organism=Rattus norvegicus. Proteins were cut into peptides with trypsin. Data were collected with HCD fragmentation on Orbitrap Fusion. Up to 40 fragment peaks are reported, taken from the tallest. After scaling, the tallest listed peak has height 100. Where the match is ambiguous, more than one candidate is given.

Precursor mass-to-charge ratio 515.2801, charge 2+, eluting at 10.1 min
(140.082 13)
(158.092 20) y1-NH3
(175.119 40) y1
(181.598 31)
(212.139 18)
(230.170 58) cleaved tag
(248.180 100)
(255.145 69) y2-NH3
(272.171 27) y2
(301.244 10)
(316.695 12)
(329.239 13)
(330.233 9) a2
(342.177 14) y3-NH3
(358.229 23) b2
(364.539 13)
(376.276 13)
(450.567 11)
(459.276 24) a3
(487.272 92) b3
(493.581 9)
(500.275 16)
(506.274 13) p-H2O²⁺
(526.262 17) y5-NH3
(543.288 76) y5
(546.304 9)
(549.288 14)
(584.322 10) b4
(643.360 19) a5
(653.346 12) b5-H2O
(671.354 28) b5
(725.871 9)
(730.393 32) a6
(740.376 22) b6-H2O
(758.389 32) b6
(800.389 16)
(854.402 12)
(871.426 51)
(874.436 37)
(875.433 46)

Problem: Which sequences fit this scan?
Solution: (+229.16)-GAEPSSPR
Confidence: secure, 99%

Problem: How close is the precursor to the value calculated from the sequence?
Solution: The error is +0.3 ppm relative to the theoretical m/z of 515.2800.

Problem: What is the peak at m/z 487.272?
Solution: m/z 487.272 represents b3, namely the first 3 residues (GAE), charge 1+.

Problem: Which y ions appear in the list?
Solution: y1, y2 and y5.

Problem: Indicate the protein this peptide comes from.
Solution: TBC1 domain family member 17 (Tbc1d17, A6JAS9), residues 107 to 114.